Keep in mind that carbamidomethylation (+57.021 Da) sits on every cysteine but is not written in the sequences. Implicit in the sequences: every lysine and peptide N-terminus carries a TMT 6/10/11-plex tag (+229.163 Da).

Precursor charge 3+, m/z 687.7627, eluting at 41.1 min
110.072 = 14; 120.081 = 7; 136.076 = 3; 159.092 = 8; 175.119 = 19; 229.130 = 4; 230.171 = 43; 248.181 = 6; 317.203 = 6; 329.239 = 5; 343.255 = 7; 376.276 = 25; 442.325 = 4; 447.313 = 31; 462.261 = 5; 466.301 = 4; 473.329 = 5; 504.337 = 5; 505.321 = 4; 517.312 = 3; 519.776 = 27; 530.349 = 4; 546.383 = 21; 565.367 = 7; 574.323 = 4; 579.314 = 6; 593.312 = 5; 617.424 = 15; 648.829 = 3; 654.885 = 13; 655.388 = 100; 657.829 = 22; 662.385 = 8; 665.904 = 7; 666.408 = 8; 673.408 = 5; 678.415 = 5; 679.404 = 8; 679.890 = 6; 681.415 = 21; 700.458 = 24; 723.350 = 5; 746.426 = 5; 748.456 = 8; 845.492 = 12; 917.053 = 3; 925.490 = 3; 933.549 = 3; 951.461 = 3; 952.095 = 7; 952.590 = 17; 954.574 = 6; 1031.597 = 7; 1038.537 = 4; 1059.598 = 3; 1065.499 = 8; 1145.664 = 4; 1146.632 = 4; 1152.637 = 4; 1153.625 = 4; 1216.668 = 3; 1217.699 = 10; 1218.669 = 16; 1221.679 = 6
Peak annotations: 376.276 = y1; 504.337 = y2; 700.458 = y4; 317.203 = b1; 681.415 = b8(2+); 159.092 = immonium W; 230.171 = whole tag
Best hit: STVTLSWKPVQK (90%)
Modified residues: only the fixed ones | Chemical formula: C87[13C]12H164N19[15N]3O24 | Bonds covered: 4 of 11 | Protein match: Apoptosis inhibitor 5 (Api5, B1WC49) | Position in protein: 437-448 | Residues whose order the peaks leave open: T2-K8, P9-V10
Probably co-isolated: VHVTQEDFEMAVAK [z=3] - 447.313 = y2; 466.301 = b2; 546.383 = y3; 565.367 = b3; 748.456 = y5; 1038.537 = b7

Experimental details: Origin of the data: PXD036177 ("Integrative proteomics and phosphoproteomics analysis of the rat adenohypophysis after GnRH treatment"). The sample comes from Rattus norvegicus. The sample: material: adenohypophysis; multiplexed conditions: negative control and GnRH (gonadorelin) treated. Digestion of the proteins employed trypsin. Acquisition details: instrument Q Exactive HF, fragmentation HCD.